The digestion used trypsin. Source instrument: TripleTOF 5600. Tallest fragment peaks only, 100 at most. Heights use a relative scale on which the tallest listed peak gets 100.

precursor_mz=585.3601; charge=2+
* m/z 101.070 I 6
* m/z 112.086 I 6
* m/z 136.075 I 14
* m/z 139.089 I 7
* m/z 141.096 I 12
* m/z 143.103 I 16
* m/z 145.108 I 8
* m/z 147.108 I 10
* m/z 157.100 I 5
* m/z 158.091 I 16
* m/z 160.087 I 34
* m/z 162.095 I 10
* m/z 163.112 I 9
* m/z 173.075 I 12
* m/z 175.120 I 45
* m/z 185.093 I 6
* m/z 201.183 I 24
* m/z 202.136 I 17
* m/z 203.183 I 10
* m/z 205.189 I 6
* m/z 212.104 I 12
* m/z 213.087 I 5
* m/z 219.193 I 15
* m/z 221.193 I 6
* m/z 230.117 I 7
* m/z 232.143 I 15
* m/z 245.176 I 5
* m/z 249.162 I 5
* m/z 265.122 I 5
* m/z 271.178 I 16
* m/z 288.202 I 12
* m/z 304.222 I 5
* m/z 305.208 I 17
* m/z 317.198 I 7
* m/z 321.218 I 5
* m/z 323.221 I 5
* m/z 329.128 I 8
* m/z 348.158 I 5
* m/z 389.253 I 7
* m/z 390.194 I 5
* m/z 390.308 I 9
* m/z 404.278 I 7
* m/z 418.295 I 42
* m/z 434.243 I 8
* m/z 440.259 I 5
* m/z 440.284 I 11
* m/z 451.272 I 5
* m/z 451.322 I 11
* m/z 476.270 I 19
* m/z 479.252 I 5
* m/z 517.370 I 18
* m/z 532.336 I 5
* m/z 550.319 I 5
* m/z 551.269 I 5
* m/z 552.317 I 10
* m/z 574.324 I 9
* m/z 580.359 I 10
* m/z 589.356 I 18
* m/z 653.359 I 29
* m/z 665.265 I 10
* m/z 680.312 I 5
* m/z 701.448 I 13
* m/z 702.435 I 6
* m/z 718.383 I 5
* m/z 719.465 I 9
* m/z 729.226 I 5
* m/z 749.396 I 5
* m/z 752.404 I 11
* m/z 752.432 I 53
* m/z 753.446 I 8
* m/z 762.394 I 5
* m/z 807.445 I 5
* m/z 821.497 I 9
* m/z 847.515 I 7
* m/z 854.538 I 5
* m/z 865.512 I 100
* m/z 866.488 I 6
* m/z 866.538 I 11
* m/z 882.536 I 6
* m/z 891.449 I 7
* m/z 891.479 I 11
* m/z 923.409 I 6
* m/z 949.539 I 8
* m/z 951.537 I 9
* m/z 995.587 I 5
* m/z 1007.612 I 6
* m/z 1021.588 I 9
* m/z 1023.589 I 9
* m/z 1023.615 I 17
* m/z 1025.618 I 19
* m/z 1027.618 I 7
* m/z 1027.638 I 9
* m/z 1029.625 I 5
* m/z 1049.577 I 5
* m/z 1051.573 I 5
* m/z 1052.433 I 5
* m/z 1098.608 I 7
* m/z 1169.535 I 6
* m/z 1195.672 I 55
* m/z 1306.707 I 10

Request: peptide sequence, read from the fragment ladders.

The precursor's neutral mass is 1168.706 Da, given m/z 585.3601 and charge 2+.

Reading from the C-terminal end, the y series starts at water plus a proton (19.018):
y1 175.120: +156.102 = R
y2 288.202: +113.082 = L/I
y3 451.272: +163.070 = Y
y4 552.317: +101.045 = T
y5 653.359: +101.042 = T
y6 752.432: +99.073 = V
Difference between MH+ and the last y ion: 417.28 = L/I with the terminal +304.21

b series, reading in from the N-terminus, initial value a proton (1.007):
b1 418.295: +417.288 = L/I with the terminal +304.21
b2 517.370: +99.075 = V
b4 719.465: +202.095 = maybe A + M, or T + T; order not shown
b5 882.536: +163.071 = Y
Between the last b ion and the whole peptide (MH+ - H2O): 269.17 = maybe L/I + R; order not shown

The assignment is [+304.2054]-IVTTYIR, and calculation gives its mass as 1168.712 Da. The ladders do not distinguish L from I.

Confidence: firm
Peaks accounted for:
Imm-R-NH3 112.086
Imm-Y 136.075
y1-NH3 158.091
y1 175.120
y2-NH3 271.178
y2 288.202
a1 390.308
b1 418.295
y3-NH3 434.243
y3 451.272
int. TTYI 479.252
b2 517.370
y4 552.317
y5 653.359
b4-H2O 701.448
b4 719.465
y6 752.432
a5 854.538
b5 882.536